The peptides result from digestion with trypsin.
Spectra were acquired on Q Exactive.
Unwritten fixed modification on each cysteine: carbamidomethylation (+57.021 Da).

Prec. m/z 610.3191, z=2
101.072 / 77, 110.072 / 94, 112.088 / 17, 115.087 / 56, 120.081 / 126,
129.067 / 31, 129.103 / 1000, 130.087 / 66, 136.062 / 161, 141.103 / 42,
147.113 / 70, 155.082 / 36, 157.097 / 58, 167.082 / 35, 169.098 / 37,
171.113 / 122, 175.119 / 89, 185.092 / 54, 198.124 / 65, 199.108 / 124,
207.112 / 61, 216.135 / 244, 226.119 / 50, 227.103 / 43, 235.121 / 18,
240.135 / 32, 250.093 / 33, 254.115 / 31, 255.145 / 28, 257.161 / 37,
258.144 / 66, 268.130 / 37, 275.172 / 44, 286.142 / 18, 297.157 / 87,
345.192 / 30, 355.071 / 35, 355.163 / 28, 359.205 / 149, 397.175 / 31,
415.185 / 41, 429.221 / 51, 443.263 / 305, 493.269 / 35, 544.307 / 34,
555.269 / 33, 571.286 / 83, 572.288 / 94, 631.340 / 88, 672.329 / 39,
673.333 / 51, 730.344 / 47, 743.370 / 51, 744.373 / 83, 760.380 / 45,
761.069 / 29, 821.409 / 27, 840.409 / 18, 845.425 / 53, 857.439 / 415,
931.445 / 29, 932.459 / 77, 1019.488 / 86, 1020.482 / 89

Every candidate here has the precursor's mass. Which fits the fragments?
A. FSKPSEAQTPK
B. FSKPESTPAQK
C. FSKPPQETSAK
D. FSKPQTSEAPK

Best fit: B
The number of matched b and y ions is 6 for A, 9 for B, 5 for C and 5 for D.

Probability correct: 99%
Ions assigned: 129.103 y1-18 | 857.439 y8 | 443.263 y4 | 120.081 F immonium | 631.340 y6 | 297.157 int. PAQ | 571.286 b5-18 | 101.072 Q immonium | 147.113 y1 | 130.087 y1-17 | 258.144 y2-17 | 207.112 a2 | 743.370 y7-17 | 429.221 y8^2 | 760.380 y7 | 275.172 y2 | 415.185 int. PEST | 257.161 y2-18 | 493.269 y9^2 | 544.307 y5 | 345.192 b3-18 | 286.142 b5-18^2 | 840.409 y8-17